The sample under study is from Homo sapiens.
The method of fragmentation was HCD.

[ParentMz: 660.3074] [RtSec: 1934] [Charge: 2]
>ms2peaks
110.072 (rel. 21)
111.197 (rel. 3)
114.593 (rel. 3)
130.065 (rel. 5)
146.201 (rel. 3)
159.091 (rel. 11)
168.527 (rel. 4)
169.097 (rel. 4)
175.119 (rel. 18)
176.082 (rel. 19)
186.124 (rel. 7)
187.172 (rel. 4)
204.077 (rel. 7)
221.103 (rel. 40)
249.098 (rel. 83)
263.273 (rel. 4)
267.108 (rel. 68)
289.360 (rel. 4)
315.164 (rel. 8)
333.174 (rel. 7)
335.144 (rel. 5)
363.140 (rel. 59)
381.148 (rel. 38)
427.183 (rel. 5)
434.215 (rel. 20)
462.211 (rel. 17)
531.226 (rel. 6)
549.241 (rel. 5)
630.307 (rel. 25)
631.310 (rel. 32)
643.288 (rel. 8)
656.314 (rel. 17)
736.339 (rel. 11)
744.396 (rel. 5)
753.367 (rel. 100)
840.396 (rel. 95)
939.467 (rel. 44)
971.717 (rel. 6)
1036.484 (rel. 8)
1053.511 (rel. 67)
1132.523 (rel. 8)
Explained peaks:
imm H	110.07
y1	175.12
b2-H2O	249.10
b2	267.11
b3-H2O	363.14
b3	381.15
b4-H2O	462.21
b5-H2O	549.24
y5	656.31
y6-NH3	736.34
y6	753.37
y7	840.40
y8	939.47
y9-NH3	1036.48
y9	1053.51
Ranked matches:
1) EHNVSPGYNFR (firm, 99%)
Calculated mass: 1318.6054 Da | Precursor mass error: -3.9 ppm | Bond coverage: 6 of 10 | Protein's organism: Homo sapiens | Measured neutral mass: 1318.600 Da